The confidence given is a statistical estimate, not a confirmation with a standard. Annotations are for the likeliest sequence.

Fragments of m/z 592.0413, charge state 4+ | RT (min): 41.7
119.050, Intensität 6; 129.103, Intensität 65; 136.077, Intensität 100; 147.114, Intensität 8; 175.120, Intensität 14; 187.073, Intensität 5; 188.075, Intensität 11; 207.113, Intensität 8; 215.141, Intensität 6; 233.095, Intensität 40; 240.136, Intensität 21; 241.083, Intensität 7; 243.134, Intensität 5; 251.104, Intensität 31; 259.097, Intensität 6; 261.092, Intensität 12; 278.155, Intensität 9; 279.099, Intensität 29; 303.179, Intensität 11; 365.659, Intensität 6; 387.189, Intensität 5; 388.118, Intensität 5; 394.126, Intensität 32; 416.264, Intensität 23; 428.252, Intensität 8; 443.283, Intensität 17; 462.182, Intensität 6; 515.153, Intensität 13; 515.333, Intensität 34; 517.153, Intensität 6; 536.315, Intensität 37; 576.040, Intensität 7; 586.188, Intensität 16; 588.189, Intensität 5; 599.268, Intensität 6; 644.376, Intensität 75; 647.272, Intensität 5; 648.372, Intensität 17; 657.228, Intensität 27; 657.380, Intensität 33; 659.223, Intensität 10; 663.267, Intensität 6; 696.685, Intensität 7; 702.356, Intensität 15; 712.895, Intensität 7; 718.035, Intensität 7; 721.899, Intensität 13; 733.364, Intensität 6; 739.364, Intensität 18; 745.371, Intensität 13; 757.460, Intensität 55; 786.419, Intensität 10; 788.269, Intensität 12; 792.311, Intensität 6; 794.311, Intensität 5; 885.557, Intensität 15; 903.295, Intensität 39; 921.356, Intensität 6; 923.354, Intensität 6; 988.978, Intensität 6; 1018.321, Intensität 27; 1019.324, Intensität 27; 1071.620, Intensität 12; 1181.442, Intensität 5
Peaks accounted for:
y1	175.120
y2	303.179
y3	416.264
y4	515.333
y5	644.376
y6	757.460
y7	885.557
y7^2	443.283
y9	1071.620
y9^2	536.315
y11^2	657.380
y12^2	721.899
y13^2	786.419
y16^2	988.978
y17^3	702.356
y18^3	745.371
b2	261.092
b5	647.272
b6	794.311
b7	923.354
b7^2	462.182
b9	1181.442
y11-H2O^2	648.372
y12-H2O^2	712.895
b4-NH3^2	251.104
a2	233.095
prec-CH4SO^4	576.040
int(GE)	187.073
int(EL-CO)	215.141
int(EL)	243.134
int(EKE)	387.189
int(LGEK)	428.252
Putative IDs:
1. MEKEEM[+15.9949]EEELGEKIEVLQR: 98%
Modified residues: oxidation on M6; Formula: C98H165N25O38S2; Monoisotopic mass: 2364.1189 Da; Explained intensity: 50%; Backbone bonds with an ion: 16 of 18; Protein: Cingulin (CGN, Q9P2M7); Position in protein: 594-612; Taxon: Homo sapiens; Measured neutral mass: 2364.136 Da; Order not fixed by the main ion series: G11-E12

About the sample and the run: Species: Homo sapiens. Digestion of the proteins employed trypsin. The spectra were recorded with HCD fragmentation.